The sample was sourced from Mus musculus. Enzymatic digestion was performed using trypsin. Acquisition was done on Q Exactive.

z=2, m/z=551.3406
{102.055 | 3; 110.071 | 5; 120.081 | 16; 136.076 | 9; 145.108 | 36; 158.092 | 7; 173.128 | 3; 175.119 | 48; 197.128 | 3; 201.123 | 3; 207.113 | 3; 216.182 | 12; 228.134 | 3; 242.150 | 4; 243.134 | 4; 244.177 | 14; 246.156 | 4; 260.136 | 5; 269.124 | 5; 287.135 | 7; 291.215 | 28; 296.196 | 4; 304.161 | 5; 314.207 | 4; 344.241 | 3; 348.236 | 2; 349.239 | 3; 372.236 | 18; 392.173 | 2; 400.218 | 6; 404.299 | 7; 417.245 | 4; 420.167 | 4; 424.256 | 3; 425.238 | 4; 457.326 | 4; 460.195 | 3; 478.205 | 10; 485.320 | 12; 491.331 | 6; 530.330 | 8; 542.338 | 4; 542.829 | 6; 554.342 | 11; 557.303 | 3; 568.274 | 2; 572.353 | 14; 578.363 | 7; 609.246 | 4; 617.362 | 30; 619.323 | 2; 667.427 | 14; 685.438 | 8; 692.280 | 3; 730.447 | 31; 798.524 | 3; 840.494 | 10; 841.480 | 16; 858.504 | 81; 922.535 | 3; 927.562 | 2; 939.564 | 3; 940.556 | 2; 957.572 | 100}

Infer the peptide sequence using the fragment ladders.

From precursor m/z 551.3406 and charge 2+, the neutral mass comes to 1100.667 Da.

Take water plus a proton (19.018) as the start and read the y series from the C-terminus:
y1 175.119: +156.101 = R
y2 304.161: +129.042 = E
y3 417.245: +113.084 = L/I
y4 530.330: +113.085 = L/I
y5 617.362: +87.032 = S
y6 730.447: +113.085 = L/I
y7 858.504: +128.057 = Q
From the final y ion to the full peptide (MH+): 243.17 = V with the terminal +144.10

From a start of one proton (1.007), the b ions read from the N-terminal end:
b1 244.177: +243.170 = V with the terminal +144.10
b2 372.236: +128.059 = Q
b3 485.320: +113.084 = L/I
b4 572.353: +87.033 = S
b5 685.438: +113.085 = L/I
b6 798.524: +113.086 = L/I
b7 927.562: +129.038 = E
Interval from the last b ion to the full peptide (MH+ less H2O): 156.10 = R

Sequence matched: [+144.1021]-VQLSLLER (theoretical mass 1100.668 Da). These steps cannot tell L from I.

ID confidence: confident, 99%
Identified fragments: 102.055 (immonium E) | 145.108 (whole tag) | 158.092 (y1-17) | 173.128 (int(LS-28)) | 175.119 (y1) | 201.123 (int(LS)) | 216.182 (a1) | 242.150 (int(QL)) | 243.134 (int(LE)) | 244.177 (b1) | 287.135 (y2-17) | 296.196 (int(LSL-18)) | 304.161 (y2) | 314.207 (int(LSL)) | 344.241 (a2) | 372.236 (b2) | 400.218 (y3-17) | 417.245 (y3) | 457.326 (a3) | 485.320 (b3) | 530.330 (y4) | 542.338 (p-18^2) | 542.829 (p-17^2) | 554.342 (b4-18) | 572.353 (b4) | 617.362 (y5) | 667.427 (b5-18) | 685.438 (b5) | 730.447 (y6) | 798.524 (b6) | 840.494 (y7-18) | 841.480 (y7-17) | 858.504 (y7) | 927.562 (b7)